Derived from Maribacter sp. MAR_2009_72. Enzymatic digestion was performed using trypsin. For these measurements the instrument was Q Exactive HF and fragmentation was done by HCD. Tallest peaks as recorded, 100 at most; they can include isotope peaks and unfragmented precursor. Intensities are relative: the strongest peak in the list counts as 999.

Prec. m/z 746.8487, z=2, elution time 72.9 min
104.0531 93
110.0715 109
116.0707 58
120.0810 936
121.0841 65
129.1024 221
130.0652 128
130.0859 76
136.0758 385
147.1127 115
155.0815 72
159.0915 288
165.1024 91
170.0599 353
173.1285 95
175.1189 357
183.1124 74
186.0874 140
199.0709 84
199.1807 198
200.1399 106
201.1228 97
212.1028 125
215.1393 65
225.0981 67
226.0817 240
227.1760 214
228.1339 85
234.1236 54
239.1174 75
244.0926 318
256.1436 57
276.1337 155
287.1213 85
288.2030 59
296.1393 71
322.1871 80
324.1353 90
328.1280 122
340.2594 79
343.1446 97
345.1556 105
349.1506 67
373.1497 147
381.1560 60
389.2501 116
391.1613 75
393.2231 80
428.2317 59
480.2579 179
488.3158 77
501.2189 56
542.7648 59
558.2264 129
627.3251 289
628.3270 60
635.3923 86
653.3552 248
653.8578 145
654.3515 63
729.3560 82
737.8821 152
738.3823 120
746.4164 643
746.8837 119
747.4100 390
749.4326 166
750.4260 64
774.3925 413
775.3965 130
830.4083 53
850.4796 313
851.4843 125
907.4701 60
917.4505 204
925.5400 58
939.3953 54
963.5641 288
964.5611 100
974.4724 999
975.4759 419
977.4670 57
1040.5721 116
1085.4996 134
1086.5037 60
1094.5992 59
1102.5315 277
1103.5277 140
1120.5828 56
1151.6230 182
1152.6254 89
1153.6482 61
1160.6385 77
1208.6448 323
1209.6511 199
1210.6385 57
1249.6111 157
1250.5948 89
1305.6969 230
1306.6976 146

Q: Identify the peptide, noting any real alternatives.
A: {"ENFQGE(+14.02)FFSAFR": 0.90}

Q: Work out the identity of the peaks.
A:
120.0810 → immonium F
121.0841 → immonium F isotope
175.1189 → y1
226.0817 → b2-H2O
244.0926 → b2
322.1871 → y2
373.1497 → b3-H2O
391.1613 → b3
393.2231 → y3
480.2579 → y4
542.7648 → y9-H2O 2+
558.2264 → b5-H2O
627.3251 → y5
628.3270 → y5 isotope
774.3925 → y6
775.3965 → y6 isotope
917.4505 → y7
974.4724 → y8
975.4759 → y8 isotope
1085.4996 → y9-NH3
1086.5037 → y9-NH3 isotope
1102.5315 → y9
1103.5277 → y9 isotope

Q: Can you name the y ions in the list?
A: y1, y2, y3, y4, y5, y6, y7, y8 and y9.

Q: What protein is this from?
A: TonB-linked outer membrane protein, SusC/RagA family (SAMN05192540_1382, A0A1H4LQY5, Maribacter dokdonensis), residues 585 to 596 (other genes whose proteins hold it: 1).

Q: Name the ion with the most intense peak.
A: What appears at m/z 974.4724 is y8, namely the last 8 residues (GEFFSAFR), charge 1+.